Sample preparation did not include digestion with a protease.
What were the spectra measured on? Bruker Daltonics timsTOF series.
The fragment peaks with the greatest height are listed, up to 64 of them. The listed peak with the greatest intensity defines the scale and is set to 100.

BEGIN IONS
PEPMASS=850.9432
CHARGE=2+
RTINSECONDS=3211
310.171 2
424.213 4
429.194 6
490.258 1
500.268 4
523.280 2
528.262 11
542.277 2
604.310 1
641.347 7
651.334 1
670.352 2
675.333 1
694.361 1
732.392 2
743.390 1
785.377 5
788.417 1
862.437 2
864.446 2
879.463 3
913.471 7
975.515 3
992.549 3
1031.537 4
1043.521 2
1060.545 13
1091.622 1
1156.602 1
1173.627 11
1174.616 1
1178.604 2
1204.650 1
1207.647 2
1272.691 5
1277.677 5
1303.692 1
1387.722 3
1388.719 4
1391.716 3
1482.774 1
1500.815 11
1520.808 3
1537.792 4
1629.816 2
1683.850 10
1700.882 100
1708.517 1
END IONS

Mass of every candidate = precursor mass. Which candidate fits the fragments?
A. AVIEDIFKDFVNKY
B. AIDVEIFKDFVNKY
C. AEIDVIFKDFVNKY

Final answer: C, AEIDVIFKDFVNKY. The matched b and y ions number 16 for A, 16 for B and 21 for C.

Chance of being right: 0.99
Annotation: y2 310.171 | y3 424.213 | b4 429.194 | int(KDFV) 490.258 | a5 500.268 | y4 523.280 | b5 528.262 | b6 641.347 | y5 670.352 | y11^2 694.361 | y6 785.377 | b7 788.417 | y7 913.471 | b9 1031.537 | y8-NH3 1043.521 | y8 1060.545 | y9-NH3 1156.602 | y9 1173.627 | y9+i 1174.616 | b10 1178.604 | y10 1272.691 | b11 1277.677 | y11 1387.722 | y11+i 1388.719 | b12 1391.716 | y12-H2O 1482.774 | y12 1500.815 | y13 1629.816 | p 1700.882